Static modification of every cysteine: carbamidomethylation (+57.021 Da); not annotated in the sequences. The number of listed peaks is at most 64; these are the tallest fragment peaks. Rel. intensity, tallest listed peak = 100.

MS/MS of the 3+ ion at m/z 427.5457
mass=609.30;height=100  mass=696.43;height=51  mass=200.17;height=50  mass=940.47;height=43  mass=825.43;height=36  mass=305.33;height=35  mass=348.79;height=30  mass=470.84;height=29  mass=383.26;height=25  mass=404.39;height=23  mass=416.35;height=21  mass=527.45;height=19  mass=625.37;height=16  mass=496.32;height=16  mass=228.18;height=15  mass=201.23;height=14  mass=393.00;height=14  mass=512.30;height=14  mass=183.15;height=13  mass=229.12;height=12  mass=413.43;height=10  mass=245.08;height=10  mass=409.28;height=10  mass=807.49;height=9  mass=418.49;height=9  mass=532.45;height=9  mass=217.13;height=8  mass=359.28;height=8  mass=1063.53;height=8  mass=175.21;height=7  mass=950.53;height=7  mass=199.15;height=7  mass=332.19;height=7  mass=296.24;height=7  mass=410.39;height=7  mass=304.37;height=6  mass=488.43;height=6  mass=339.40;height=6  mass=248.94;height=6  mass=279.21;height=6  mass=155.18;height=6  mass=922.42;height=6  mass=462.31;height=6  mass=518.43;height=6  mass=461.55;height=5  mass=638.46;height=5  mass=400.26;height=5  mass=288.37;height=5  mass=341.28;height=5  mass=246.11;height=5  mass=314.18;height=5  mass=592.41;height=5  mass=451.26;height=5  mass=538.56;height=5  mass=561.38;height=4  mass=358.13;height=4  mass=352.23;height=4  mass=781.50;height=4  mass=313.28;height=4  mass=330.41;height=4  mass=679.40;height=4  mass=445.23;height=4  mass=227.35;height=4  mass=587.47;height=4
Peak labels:
  175.21 y1 +R
  383.26 y3 +HA
  512.30 y4 +E
  609.30 y5 +P
  305.33 y5++
  696.43 y6 +S
  348.79 y6++
  825.43 y7 +E
  413.43 y7++
  940.47 y8 +D
  470.84 y8++
  527.45 y9++ +L
  228.18 b2 +NL
  341.28 b3 +L
  296.24 y5-H2O++
  679.40 y6-NH3
  404.39 y7-H2O++
  922.42 y8-H2O
  200.17 a2
  313.28 a3
Sequences that fit:
  NLLDESPEHAR: confident
Modifications: none
Molecular formula: C53H85N17O20
Calculated monoisotopic mass: 1279.6157 Da
Error: -0.3 ppm
Share of listed intensity explained: 61%
Backbone bonds with an ion: 8 of 10

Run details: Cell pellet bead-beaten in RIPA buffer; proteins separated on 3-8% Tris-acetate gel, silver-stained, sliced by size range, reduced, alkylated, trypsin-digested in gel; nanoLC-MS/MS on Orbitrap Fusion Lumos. Recorded for this sample: run type: fraction series; organism: Candidatus Nanohaloarchaeum antarcticus with Halorubrum lacusprofundi (enrichment co-culture); material: cells (whole cell protein extract); extract: SDS-PAGE gel slice, in-gel trypsin digest; fraction: gel slice 175-315 kDa. Digestion protease: trypsin. Mass spectrometer: Orbitrap Fusion Lumos. Fragment masses are of low resolution, good to about 0.5 m/z.